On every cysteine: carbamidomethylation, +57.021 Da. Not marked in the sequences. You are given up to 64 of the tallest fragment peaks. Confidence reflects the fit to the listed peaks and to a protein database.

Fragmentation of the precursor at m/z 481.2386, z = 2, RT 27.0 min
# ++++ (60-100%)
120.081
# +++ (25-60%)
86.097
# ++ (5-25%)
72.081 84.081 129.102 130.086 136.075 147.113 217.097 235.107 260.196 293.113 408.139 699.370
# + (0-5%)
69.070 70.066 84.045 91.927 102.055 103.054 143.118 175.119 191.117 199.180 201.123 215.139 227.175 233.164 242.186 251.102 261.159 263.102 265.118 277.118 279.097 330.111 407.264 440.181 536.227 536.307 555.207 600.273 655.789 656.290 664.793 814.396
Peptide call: FDYEFLK (prob. 0.99)
Mods: none
Chemical formula: C48H64N8O13
Matched intensity: 85%
Bond coverage: 6 of 6
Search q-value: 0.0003
Source protein: Endolytic murein transglycosylase (mltG, A3DE61)
Location: 172-178
Organism: Acetivibrio thermocellus
Precursor neutral mass: 960.463 Da
Labelled peaks: 84.045 -> immonium E-H2O, 84.081 -> immonium K-NH3, 86.097 -> immonium L/I, 102.055 -> immonium E, 120.081 -> immonium F, 129.102 -> y(1)-H2O, 130.086 -> y(1)-NH3, 136.075 -> immonium Y, 147.113 -> y(1), 233.164 -> int(FL-CO), 235.107 -> a(2), 242.186 -> y(2)-H2O, 251.102 -> int(DY-CO), 260.196 -> y(2), 261.159 -> int(FL), 263.102 -> b(2), 265.118 -> int(YE-CO), 277.118 -> int(EF), 279.097 -> int(DY), 293.113 -> int(YE), 407.264 -> y(3), 408.139 -> int(DYE), 440.181 -> int(YEF), 536.307 -> y(4), 555.207 -> b(4), 699.370 -> y(5), 814.396 -> y(6)

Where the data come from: Conditions of this sample: organism: SEM1b microbial consortium (Ruminiclostridium thermocellum, Coprothermobacter proteolyticus, Methanothermobacter thermautotrophicus and others); material: cells from culture; medium: spruce cellulose medium; time: 18 h. The digest was prepared with trypsin. The mass spectrometer used was Q Exactive, with HCD as the fragmentation method.